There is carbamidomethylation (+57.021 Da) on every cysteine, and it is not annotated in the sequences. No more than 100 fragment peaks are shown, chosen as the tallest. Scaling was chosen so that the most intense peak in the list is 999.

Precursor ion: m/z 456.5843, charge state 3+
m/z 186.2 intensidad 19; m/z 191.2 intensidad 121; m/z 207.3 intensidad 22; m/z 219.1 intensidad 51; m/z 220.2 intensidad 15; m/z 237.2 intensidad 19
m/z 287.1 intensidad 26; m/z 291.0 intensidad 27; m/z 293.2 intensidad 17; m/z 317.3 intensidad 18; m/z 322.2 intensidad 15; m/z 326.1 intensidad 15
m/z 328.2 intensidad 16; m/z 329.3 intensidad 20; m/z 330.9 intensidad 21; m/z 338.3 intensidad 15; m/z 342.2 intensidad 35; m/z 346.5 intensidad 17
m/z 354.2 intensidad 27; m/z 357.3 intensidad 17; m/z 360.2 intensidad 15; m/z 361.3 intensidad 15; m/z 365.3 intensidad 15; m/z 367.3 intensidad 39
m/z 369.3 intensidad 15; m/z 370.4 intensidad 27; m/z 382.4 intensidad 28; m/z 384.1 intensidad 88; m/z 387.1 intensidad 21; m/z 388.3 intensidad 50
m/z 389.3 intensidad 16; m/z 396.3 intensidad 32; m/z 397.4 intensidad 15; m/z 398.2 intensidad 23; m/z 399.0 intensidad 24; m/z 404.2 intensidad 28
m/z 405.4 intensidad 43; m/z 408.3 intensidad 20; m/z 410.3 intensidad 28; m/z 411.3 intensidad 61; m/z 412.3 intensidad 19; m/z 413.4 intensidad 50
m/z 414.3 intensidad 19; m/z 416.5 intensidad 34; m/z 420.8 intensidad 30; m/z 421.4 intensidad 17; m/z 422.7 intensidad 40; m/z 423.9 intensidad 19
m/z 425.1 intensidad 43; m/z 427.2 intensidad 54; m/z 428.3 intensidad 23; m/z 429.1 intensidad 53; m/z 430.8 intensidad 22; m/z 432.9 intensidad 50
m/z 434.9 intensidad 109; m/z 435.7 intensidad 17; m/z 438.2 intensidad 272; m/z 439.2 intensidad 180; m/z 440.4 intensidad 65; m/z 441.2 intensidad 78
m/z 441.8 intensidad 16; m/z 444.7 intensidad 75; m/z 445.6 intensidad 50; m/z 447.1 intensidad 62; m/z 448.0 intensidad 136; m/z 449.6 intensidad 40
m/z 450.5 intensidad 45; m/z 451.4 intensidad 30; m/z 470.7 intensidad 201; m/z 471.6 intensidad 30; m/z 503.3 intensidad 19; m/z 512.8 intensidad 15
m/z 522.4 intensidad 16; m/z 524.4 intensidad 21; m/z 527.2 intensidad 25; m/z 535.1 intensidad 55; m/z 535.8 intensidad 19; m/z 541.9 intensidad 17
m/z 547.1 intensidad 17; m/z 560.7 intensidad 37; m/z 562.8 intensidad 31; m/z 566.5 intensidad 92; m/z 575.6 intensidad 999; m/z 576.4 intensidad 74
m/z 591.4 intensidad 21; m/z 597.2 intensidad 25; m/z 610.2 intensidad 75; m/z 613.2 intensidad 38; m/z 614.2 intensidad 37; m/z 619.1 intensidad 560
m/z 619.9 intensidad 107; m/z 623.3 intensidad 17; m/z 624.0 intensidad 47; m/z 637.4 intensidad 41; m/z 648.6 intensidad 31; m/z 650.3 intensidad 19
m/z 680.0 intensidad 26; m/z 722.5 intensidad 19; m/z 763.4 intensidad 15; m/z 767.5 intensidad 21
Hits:
1. MSPILGYW(diox)KIK (low)
Peak annotations: y3 at 388.3 | y7^2+ at 470.7 | y9^2+ at 575.6 | y9^3+ at 384.1 | y10^2+ at 619.1 | b2 at 219.1 | a2 at 191.2 | y3 iso1 at 389.3

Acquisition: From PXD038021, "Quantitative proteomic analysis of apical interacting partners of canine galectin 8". Biological source: Canis lupus familiaris. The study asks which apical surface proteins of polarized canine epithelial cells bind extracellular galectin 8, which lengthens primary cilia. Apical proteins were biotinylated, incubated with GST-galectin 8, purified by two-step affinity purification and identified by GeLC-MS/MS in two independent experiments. Experimental condition: treatment: GST-galectin 8 pull-down; extract: apical biotinylation and two-step affinity purification. Enzymatic digestion was performed using trypsin. Instrument and fragmentation method: LTQ Orbitrap Elite, CID. Fragment tolerance: 0.5 m/z.